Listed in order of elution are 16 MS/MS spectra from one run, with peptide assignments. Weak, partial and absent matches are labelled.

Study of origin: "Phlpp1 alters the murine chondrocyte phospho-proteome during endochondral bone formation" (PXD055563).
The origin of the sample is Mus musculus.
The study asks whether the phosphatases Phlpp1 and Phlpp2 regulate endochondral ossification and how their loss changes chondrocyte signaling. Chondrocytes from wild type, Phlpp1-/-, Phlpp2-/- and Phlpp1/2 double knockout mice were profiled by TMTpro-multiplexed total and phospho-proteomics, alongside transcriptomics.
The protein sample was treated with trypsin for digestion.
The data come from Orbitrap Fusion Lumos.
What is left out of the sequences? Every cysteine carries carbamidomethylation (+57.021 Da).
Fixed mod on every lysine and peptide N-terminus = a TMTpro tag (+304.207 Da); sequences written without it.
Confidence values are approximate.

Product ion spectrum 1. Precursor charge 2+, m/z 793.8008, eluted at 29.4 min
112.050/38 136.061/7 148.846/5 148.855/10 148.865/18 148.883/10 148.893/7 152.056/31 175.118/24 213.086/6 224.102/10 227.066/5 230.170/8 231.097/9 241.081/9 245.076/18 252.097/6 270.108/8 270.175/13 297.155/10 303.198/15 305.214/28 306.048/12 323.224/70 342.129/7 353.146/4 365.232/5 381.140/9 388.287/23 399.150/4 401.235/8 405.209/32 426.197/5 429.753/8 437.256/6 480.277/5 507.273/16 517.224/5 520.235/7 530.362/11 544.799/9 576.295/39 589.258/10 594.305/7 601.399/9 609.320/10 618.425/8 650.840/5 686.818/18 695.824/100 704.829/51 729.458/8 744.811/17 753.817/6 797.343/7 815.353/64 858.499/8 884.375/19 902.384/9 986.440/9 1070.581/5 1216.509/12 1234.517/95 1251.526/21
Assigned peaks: y1 = 175.118; y3 = 405.209; y4 = 520.235; b2 = 507.273; y5-H3PO4 = 589.258; y7-H3PO4 = 815.353; b3-H3PO4 = 576.295; parent-H3PO4²⁺ = 744.811; cleaved tag = 305.214
Candidates, best first:
  SDS(ph)PES(ph)DTER [0.95]
Theoretical neutral mass: 1585.5871 Da
Error: -0.0 ppm
Explained intensity: 22%
Bond coverage: 4 of 9
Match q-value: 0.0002
Protein: Pre-mRNA-processing factor 40 homolog A (Prpf40a, Q9R1C7)
Protein positions: 879-888
Measured neutral mass: 1585.587 Da

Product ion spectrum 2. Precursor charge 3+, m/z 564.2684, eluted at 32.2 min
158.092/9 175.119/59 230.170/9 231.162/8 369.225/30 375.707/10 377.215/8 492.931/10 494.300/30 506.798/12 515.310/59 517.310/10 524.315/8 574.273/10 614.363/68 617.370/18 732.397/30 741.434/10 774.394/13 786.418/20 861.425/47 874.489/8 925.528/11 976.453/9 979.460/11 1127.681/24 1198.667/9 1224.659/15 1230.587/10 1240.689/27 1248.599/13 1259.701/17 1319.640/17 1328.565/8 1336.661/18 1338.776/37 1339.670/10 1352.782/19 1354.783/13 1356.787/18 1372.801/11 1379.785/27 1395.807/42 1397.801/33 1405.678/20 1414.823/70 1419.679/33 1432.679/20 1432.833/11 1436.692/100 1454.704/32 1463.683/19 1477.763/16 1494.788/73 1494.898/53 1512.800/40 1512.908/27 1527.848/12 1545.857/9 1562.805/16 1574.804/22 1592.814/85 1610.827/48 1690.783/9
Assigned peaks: y1 = 175.119; y5 = 517.310; y6 = 614.363; y7 = 774.394; y8 = 861.425; y9 = 976.453; b1²⁺ = 231.162; y1-NH3 = 158.092; b3-H3PO4 = 617.370; b4-H3PO4 = 732.397; b6-H3PO4 = 979.460; b8-H3PO4²⁺ = 574.273; b9-H3PO4 = 1248.599; b9-H2O = 1328.565; b10-H3PO4 = 1319.640; parent = 1690.783
Candidates, best first:
  RSS(ph)DSCPATAVR [0.65]
  RS(ph)SDSCPATAVR [0.35]
These differ only in where the modification sits.
Protein: Rho GTPase-activating protein 29 (Arhgap29, Q8CGF1)
Protein positions: 1147-1158
Measured neutral mass: 1689.783 Da

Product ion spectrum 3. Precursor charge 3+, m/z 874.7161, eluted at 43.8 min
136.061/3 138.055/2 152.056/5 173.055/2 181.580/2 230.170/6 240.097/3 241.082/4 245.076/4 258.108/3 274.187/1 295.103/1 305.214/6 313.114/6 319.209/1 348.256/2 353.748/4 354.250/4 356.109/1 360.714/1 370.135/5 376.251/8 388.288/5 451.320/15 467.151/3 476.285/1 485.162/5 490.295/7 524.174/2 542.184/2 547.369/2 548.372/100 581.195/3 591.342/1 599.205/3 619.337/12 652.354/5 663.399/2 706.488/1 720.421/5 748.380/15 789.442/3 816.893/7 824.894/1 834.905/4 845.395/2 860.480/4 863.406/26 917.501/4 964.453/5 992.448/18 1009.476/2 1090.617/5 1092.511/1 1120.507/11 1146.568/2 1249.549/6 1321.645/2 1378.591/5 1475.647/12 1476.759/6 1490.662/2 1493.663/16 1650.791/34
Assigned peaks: y1 = 451.320; y2 = 548.372; y3 = 663.399; y4 = 720.421; y4²⁺ = 360.714; b1 = 376.251; b2 = 490.295; b3 = 619.337; b4 = 748.380; b5 = 863.406; b6 = 992.448; b7 = 1120.507; b8 = 1249.549; b9 = 1378.591; y5-H3PO4 = 789.442; y6-H3PO4 = 860.480; y7-H3PO4 = 917.501; y10-H3PO4 = 1146.568; b5-H2O = 845.395; a1 = 348.256; a3 = 591.342; a6 = 964.453; a7 = 1092.511; int GD = 173.055; int EQ-H2O = 240.097; int ED = 245.076; int EQ = 258.108; cleaved tag = 305.214
Candidates, best first:
  ANEEDEQEEGGDGAS(ph)GDPK [0.99]
Theoretical neutral mass: 2621.1263 Da
Error: +0.1 ppm
Explained intensity: 61%
Bond coverage: 13 of 18
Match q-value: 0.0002
Protein: 28 kDa heat- and acid-stable phosphoprotein (Pdap1, Q3UHX2)
Protein positions: 34-52
Measured neutral mass: 2621.126 Da

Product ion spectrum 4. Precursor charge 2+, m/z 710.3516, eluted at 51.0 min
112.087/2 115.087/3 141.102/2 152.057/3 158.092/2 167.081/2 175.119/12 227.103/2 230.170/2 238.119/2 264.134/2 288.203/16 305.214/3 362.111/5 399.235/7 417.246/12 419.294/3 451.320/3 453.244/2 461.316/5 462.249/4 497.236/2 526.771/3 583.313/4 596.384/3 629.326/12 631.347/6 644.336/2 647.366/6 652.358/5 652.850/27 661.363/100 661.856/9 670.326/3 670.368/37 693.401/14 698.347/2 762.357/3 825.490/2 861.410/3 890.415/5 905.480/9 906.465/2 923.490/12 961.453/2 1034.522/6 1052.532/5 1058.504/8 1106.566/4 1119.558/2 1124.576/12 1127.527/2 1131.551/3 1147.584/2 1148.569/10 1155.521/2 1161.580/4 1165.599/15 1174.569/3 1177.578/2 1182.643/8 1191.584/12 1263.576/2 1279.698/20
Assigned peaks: y1 = 175.119; y2 = 288.203; y3 = 417.246; y5 = 629.326; b1 = 461.316; y1-NH3 = 158.092; y3-H2O = 399.235; y6-H3PO4 = 698.347; y7-H3PO4 = 861.410; b3-H3PO4 = 693.401; b5-H3PO4 = 905.480; b5-H3PO4²⁺ = 453.244; b6-H3PO4 = 1034.522; a2 = 596.384; parent-H3PO4²⁺ = 661.363; immonium R-NH3 = 112.087; cleaved tag = 305.214
Candidates, best first:
  RYS(ph)PDELR [0.99]
Theoretical neutral mass: 1418.6880 Da
Error: +0.5 ppm
Explained intensity: 43%
Bond coverage: 5 of 7
Protein: PHD finger protein 10 (Phf10, Q9D8M7)
Protein positions: 267-274
Measured neutral mass: 1418.689 Da

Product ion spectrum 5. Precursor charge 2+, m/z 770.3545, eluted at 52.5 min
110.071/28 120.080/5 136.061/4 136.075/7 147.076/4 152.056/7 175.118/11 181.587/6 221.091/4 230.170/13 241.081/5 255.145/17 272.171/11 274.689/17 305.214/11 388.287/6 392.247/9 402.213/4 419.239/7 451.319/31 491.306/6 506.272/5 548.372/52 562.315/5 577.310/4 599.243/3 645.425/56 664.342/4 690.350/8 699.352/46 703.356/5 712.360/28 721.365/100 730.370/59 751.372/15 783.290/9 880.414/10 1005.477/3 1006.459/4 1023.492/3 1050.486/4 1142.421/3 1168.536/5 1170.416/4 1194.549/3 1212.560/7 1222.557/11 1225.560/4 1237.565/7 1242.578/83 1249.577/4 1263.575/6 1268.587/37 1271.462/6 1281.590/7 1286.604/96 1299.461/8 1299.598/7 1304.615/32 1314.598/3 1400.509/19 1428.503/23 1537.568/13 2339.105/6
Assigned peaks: y1 = 175.118; y2 = 272.171; y3 = 419.239; y4 = 506.272; y5 = 577.310; y6 = 664.342; y7 = 751.372; y8 = 880.414; b1 = 392.247; y2-NH3 = 255.145; y3-NH3 = 402.213; y10-H3PO4 = 1050.486; b3-H3PO4 = 562.315; b8-H3PO4 = 1023.492; parent-H3PO4²⁺ = 721.365; immonium F = 120.080; cleaved tag = 305.214
Candidates, best first:
  STS(ph)ESSASFPR [0.75]
  ST(ph)SESSASFPR [0.25]
These differ only in where the modification sits.
Protein: KICSTOR complex protein SZT2 (Szt2, A2A9C3)
Protein positions: 1639-1649
Measured neutral mass: 1538.694 Da

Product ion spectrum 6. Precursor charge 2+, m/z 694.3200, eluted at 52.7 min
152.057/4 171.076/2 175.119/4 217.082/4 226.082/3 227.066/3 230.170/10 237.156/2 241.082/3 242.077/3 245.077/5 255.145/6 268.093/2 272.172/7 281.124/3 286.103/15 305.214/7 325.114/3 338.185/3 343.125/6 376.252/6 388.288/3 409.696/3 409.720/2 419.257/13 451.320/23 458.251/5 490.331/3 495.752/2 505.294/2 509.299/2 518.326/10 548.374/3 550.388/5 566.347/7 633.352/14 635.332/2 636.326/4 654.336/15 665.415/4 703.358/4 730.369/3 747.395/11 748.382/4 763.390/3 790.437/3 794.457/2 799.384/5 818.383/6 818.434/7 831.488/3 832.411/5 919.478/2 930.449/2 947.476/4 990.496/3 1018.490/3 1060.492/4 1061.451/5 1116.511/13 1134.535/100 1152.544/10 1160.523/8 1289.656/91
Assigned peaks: y1 = 175.119; y2 = 272.172; y3 = 458.251; b4 = 635.332; b5 = 763.390; y2-NH3 = 255.145; y7-H3PO4 = 799.384; b6-H3PO4 = 832.411; b7-H3PO4 = 1018.490; cleaved tag = 305.214
Candidates, best first:
  GESGQS(ph)WPR [0.90]
Theoretical neutral mass: 1386.6254 Da
Error: +0.0 ppm
Explained intensity: 9%
Bond coverage: 5 of 8
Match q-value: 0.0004
Protein: Prostaglandin E synthase 3 (Ptges3, Q9R0Q7)
Protein positions: 80-88
Measured neutral mass: 1386.625 Da

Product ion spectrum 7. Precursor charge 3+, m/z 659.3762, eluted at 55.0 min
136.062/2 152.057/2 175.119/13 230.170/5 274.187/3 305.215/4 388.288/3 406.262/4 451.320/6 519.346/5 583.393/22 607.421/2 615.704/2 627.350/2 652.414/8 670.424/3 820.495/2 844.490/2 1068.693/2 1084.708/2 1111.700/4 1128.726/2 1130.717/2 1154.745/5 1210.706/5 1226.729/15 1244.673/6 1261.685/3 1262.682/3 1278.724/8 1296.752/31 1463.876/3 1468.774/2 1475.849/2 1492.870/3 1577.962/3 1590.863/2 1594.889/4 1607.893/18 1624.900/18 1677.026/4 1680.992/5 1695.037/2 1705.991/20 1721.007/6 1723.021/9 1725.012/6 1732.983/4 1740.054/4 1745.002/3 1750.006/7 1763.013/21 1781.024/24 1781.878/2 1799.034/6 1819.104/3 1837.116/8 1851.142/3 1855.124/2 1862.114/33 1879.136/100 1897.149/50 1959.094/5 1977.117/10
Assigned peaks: y1 = 175.119; y2 = 274.187; y5 = 583.393; b7 = 1111.700; b8 = 1226.729; y6-H3PO4 = 652.414; cleaved tag = 305.215
Candidates, best first:
  RVPAVQRDS(ph)PVIVR [0.90]
Theoretical neutral mass: 1975.1053 Da
Error: +0.8 ppm
Explained intensity: 12%
Bond coverage: 5 of 13
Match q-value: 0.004
Protein: Protein capicua homolog (Cic, Q924A2)
Protein positions: 799-812
Measured neutral mass: 1975.107 Da

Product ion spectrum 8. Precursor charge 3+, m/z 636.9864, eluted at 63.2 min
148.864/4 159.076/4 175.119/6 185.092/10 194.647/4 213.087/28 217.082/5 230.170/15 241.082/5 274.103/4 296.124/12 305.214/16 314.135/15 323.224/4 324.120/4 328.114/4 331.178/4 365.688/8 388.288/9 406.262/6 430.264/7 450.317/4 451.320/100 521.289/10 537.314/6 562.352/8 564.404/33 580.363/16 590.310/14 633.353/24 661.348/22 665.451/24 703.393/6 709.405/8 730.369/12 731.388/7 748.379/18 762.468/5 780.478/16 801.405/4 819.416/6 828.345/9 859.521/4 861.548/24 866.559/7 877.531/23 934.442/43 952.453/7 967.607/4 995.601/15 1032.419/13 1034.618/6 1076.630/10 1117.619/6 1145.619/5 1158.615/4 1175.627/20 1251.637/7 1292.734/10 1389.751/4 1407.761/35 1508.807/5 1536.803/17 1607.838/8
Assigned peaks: y1 = 451.320; y2 = 564.404; y3 = 665.451; y4 = 780.478; y5 = 877.531; b1 = 406.262; b2 = 521.289; b7 = 1032.419; y4-H2O = 762.468; y5-H2O = 859.521; y5-H2O²⁺ = 430.264; b3-H3PO4 = 590.310; b4-H3PO4 = 661.348; b5-H3PO4 = 748.379; b5-H2O = 828.345; b6-H3PO4 = 819.416; b7-H3PO4 = 934.442; int AS = 159.076; int DP-CO = 185.092; int DP = 213.087; int DT = 217.082; int SAD = 274.103; int PDT-H2O = 296.124; int PDT = 314.135; int DPD = 328.114; cleaved tag = 305.214
Candidates, best first:
  TDS(ph)ASADPDTLK [0.99]
Theoretical neutral mass: 1907.9374 Da
Error: -0.0 ppm
Explained intensity: 56%
Bond coverage: 7 of 11
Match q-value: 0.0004
Protein: Serine/threonine-protein kinase SMG1 (Smg1, Q8BKX6)
Protein positions: 30-41
Measured neutral mass: 1907.937 Da

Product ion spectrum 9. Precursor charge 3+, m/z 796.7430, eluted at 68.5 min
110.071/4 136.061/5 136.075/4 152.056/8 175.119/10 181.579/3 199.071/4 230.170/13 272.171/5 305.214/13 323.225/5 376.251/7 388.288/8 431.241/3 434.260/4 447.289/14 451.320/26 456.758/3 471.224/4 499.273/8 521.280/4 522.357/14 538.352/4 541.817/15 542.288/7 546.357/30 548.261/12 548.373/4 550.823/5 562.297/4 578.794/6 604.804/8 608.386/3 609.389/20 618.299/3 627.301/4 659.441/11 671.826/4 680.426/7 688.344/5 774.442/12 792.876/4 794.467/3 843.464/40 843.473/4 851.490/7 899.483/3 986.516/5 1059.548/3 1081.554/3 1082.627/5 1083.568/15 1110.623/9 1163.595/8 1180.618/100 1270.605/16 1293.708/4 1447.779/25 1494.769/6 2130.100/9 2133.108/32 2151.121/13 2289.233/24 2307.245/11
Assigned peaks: y1 = 175.119; y8 = 899.483; y9 = 986.516; y10 = 1083.568; y10²⁺ = 542.288; y11 = 1180.618; y12 = 1293.708; y14 = 1447.779; b4 = 774.442; b5²⁺ = 471.224; b7²⁺ = 548.261; b8²⁺ = 604.804; y11-NH3 = 1163.595; b5-H3PO4 = 843.464; b7-H3PO4²⁺ = 499.273; b8-H3PO4 = 1110.623; immonium H = 110.071; cleaved tag = 305.214
Candidates, best first:
  TPRDS(ph)PGIPPSAGAHQLFR [0.90]
Theoretical neutral mass: 2387.2072 Da
Error: -0.0 ppm
Explained intensity: 42%
Bond coverage: 8 of 18
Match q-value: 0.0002
Protein: Ribosomal protein S6 kinase alpha-1 (Rps6ka1, P18653)
Protein positions: 348-366
Measured neutral mass: 2387.207 Da

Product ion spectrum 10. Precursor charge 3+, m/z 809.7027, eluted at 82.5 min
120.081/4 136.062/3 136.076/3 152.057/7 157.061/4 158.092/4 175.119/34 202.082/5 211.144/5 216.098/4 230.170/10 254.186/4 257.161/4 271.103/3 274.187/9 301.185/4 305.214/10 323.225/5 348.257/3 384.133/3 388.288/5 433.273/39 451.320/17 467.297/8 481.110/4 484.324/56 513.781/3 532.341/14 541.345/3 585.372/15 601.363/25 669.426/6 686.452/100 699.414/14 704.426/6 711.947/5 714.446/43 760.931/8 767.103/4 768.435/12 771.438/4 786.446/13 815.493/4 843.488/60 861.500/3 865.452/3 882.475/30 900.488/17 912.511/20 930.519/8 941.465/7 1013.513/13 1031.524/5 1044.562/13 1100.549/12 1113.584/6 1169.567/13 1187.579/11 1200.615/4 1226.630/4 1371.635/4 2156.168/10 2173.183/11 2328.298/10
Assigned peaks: y1 = 175.119; y2 = 274.187; y4 = 484.324; y5 = 585.372; y6 = 699.414; y7 = 786.446; y8 = 900.488; y9 = 1031.524; b1 = 433.273; b2 = 532.341; b5 = 941.465; y1-NH3 = 158.092; y2-NH3 = 257.161; y4-NH3 = 467.297; y7-H2O = 768.435; y8-H2O = 882.475; y9-H2O = 1013.513; y10-H3PO4 = 1100.549; y11-H3PO4 = 1187.579; b3-H3PO4 = 601.363; b4-H3PO4 = 714.446; b5-H3PO4 = 843.488; b6-H3PO4 = 930.519; b7-H3PO4 = 1044.562; int SN = 202.082; int PL = 211.144; int NT = 216.098; cleaved tag = 305.214
Candidates, best first:
  QVS(ph)LESNSS(ph)MNSNTPLVR [0.90]
Theoretical neutral mass: 2426.0875 Da
Error: -0.5 ppm
Explained intensity: 61%
Bond coverage: 11 of 17
Protein: Fibroblast growth factor receptor 3 (Fgfr3, Q61851)
Protein positions: 416-433
Measured neutral mass: 2426.086 Da

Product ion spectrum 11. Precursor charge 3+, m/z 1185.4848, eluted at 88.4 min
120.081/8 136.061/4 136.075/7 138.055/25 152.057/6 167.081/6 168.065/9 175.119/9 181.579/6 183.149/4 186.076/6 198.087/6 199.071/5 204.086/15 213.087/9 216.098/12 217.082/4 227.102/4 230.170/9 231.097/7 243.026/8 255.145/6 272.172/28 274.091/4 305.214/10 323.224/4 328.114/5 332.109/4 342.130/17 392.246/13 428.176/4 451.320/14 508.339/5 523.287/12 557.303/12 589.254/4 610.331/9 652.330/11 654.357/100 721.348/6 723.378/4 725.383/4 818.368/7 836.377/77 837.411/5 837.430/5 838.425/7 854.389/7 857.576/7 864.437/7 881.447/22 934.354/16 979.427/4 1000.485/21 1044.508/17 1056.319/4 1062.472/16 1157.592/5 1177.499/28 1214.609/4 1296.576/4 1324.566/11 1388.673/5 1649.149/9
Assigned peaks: y1 = 175.119; y2 = 272.172; y5 = 557.303; y6 = 654.357; y9 = 979.427; b1 = 392.246; b2 = 523.287; b3 = 652.330; b5 = 934.354; y2-NH3 = 255.145; y7-H3PO4 = 723.378; y9-H3PO4 = 881.447; y10-H3PO4 = 1044.508; y11-H3PO4 = 1157.592; b4-H3PO4 = 721.348; b5-H3PO4 = 836.377; b7-H3PO4 = 1062.472; b8-H3PO4 = 1177.499; b9-H3PO4 = 1324.566; int TN-H2O = 198.087; int DP = 213.087; int TN = 216.098; int PE = 227.102; int ET = 231.097; int SDE = 332.109; int DPE = 342.130; immonium F = 120.081; immonium Y = 136.075; cleaved tag = 305.214
Candidates, best first:
  SMES(ph)DPEDFSDETNTETLYGTS(ph)PPSTPR [0.98]
Theoretical neutral mass: 3553.4330 Da
Error: -0.1 ppm
Explained intensity: 66%
Bond coverage: 9 of 27
Measured neutral mass: 3553.433 Da

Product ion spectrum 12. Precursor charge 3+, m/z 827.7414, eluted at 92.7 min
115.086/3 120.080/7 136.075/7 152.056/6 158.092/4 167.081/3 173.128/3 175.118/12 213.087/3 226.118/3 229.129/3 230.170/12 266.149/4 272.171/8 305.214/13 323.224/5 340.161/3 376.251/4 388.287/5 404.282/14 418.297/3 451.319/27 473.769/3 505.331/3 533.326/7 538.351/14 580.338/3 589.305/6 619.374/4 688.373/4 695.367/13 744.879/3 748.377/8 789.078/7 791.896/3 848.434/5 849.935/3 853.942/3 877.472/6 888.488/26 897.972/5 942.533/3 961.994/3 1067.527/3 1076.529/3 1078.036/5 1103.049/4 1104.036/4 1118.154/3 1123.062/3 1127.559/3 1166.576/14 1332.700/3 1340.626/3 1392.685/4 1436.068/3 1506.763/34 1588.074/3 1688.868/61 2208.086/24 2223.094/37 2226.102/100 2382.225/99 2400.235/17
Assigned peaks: y1 = 175.118; y5 = 589.305; y6 = 688.373; y8 = 888.488; y10 = 1166.576; y13 = 1506.763; b2 = 580.338; b3 = 695.367; y1-NH3 = 158.092; y2-NH3 = 229.129; y12-NH3 = 1392.685; y13-H2O²⁺ = 744.879; y15-H3PO4 = 1688.868; b5-H3PO4 = 877.472; b10-H3PO4²⁺ = 748.377; b11-H3PO4²⁺ = 791.896; b12-H3PO4²⁺ = 848.434; b13-H3PO4²⁺ = 897.972; b14-H3PO4²⁺ = 961.994; immonium F = 120.080; immonium Y = 136.075; cleaved tag = 305.214
Candidates, best first:
  FQDLS(ph)PSRYDSLVQSQAR [0.98]
Theoretical neutral mass: 2480.2022 Da
Error: +0.1 ppm
Explained intensity: 34%
Bond coverage: 8 of 17
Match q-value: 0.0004
Protein: CDK5 regulatory subunit-associated protein 2 (Cdk5rap2, Q8K389)
Protein positions: 1239-1256
Measured neutral mass: 2480.202 Da

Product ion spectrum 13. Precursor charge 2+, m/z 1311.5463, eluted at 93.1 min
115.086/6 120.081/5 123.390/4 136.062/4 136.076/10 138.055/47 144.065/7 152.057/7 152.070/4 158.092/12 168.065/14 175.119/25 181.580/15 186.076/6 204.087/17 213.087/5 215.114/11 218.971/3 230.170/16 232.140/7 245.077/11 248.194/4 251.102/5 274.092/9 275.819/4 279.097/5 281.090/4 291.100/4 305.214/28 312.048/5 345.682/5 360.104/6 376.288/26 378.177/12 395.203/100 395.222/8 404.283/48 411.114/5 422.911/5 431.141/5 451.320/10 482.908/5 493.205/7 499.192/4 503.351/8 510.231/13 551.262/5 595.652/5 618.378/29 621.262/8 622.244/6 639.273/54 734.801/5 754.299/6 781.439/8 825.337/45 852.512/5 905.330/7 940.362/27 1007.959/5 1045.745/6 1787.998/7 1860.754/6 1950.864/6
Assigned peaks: y1 = 175.119; y2 = 232.140; y3 = 395.203; y4 = 510.231; y5 = 639.273; y6 = 754.299; y7 = 825.337; y8 = 940.362; b1 = 404.283; b2 = 503.351; b3 = 618.378; b4 = 781.439; y1-NH3 = 158.092; y2-NH3 = 215.114; y3-NH3 = 378.177; y4-NH3 = 493.205; y5-H2O = 621.262; y5-NH3 = 622.244; a1 = 376.288; int DE = 245.077; int DY-CO = 251.102; int DY = 279.097; int DED = 360.104; int DADE = 431.141; immonium F = 120.081; immonium Y = 136.076; cleaved tag = 305.214
Candidates, best first:
  VVDYS(ph)QFQESDDADEDYGR [0.85]
  VVDYSQFQES(ph)DDADEDYGR [0.10]
These differ only in where the modification sits.
Theoretical neutral mass: 2621.0767 Da
Error: +0.5 ppm
Explained intensity: 65%
Bond coverage: 12 of 18
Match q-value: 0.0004
Protein: Nuclear ubiquitous casein and cyclin-dependent kinase substrate 1 (Nucks1, Q80XU3)
Protein positions: 10-28
Measured neutral mass: 2621.078 Da

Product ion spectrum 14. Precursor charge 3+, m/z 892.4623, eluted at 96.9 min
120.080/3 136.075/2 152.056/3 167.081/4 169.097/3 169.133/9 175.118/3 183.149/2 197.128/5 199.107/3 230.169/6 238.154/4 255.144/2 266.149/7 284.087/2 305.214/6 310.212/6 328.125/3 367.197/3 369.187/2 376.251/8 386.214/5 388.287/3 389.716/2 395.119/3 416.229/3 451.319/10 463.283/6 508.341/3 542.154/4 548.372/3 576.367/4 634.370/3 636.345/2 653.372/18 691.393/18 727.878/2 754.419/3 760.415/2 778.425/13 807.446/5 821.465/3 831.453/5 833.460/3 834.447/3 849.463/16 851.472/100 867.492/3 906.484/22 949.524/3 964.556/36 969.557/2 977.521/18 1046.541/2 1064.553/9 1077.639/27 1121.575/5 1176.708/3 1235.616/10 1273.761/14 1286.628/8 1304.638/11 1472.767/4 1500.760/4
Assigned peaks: y1 = 175.118; y4 = 386.214; y7 = 653.372; y8 = 754.419; y9 = 851.472; y10 = 964.556; y11 = 1077.639; y12 = 1176.708; y13 = 1273.761; b1 = 376.251; b2 = 463.283; b3 = 576.367; b4 = 691.393; b5 = 778.425; b6 = 849.463; b7 = 906.484; b8 = 977.521; b9 = 1064.553; b10 = 1121.575; b11 = 1235.616; y2-NH3 = 255.144; y4-NH3 = 369.187; y7-NH3 = 636.345; y9-H2O = 833.460; y9-NH3 = 834.447; b5-H2O = 760.415; b6-H2O = 831.453; b9-H2O = 1046.541; b12-H3PO4 = 1304.638; b14-H3PO4 = 1500.760; a3 = 548.372; a6 = 821.465; a8 = 949.524; int PA = 169.097; int PV-CO = 169.133; int PV = 197.128; int PT = 199.107; int PVL = 310.212; int PTPA = 367.197; cleaved tag = 305.214
Candidates, best first:
  ASLDSAGASGNS(ph)PVLLPTPAVGGPR [0.99]
Theoretical neutral mass: 2674.3652 Da
Error: -0.0 ppm
Explained intensity: 82%
Bond coverage: 20 of 24
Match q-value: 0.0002
Protein: Rhotekin (Rtkn, Q8C6B2)
Protein positions: 231-255
Measured neutral mass: 2674.365 Da

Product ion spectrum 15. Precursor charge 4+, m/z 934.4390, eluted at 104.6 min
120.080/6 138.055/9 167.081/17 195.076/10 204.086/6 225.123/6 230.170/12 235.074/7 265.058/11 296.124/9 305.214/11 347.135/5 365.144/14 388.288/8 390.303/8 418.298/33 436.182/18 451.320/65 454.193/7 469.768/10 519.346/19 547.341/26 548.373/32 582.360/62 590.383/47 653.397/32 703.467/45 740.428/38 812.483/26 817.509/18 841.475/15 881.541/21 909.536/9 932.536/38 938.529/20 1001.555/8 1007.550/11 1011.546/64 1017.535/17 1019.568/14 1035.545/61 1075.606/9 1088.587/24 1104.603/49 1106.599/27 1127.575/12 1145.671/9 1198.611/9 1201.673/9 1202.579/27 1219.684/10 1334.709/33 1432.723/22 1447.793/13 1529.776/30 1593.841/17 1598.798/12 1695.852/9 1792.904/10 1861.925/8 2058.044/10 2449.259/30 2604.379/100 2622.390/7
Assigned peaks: y1 = 451.320; y2 = 582.360; y3 = 653.397; y4 = 740.428; y5 = 841.475; y6 = 938.529; y6²⁺ = 469.768; y8 = 1202.579; b1 = 418.298; b2 = 519.346; b3 = 590.383; b4 = 703.467; b5 = 817.509; b6 = 932.536; b7 = 1019.568; b8 = 1106.599; b9 = 1219.684; b10 = 1334.709; b11 = 1447.793; y7-H3PO4 = 1007.550; y8-H3PO4 = 1104.603; b7-H2O = 1001.555; b8-H2O = 1088.587; b9-H2O = 1201.673; a1 = 390.303; int SM(ox) = 235.074; int PS(ph) = 265.058; cleaved tag = 305.214
Candidates, best first:
  LTALNDSSLDLSM(ox)DSDNSM(ox)SVPS(ph)PTSAMK [0.99]
Theoretical neutral mass: 3733.7271 Da
Error: -0.0 ppm
Explained intensity: 51%
Bond coverage: 18 of 28
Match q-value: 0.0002
Protein: Poly(A) polymerase alpha (Papola, Q61183)
Protein positions: 515-543
Measured neutral mass: 3733.727 Da

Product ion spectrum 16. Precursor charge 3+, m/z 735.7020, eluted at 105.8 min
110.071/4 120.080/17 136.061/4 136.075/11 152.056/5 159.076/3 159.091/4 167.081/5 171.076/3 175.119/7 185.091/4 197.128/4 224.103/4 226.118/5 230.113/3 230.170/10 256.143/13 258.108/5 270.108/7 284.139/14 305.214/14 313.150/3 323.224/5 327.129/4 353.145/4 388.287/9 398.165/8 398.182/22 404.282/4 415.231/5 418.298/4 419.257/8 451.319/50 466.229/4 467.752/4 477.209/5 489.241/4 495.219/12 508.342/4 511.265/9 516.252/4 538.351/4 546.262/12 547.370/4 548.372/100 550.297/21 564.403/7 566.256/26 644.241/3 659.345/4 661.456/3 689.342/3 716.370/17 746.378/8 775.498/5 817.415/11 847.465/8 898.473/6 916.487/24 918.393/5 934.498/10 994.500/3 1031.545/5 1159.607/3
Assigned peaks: y1 = 175.119; y6 = 644.241; b1 = 419.257; b2 = 550.297; b5 = 847.465; b6 = 934.498; y5-H3PO4 = 489.241; y6-H3PO4 = 546.262; y7-H3PO4 = 659.345; y8-H3PO4 = 746.378; y9-H3PO4 = 817.415; y11-H3PO4 = 1031.545; b4-H2O = 716.370; b6-H2O = 916.487; b9-H2O = 1159.607; int SAA = 230.113; cleaved tag = 305.214
Candidates, best first:
  NMPSLSAATLASLGGTS(ph)SR [0.40]
  NMPSLSAATLASLGGTSS(ph)R [0.35]
  NMPSLSAATLASLGGT(ph)SSR [0.20]
These differ only in where the modification sits.
Protein: Leucine-rich repeat flightless-interacting protein 1 (Lrrfip1, Q3UZ39)
Protein positions: 67-85
Measured neutral mass: 2204.084 Da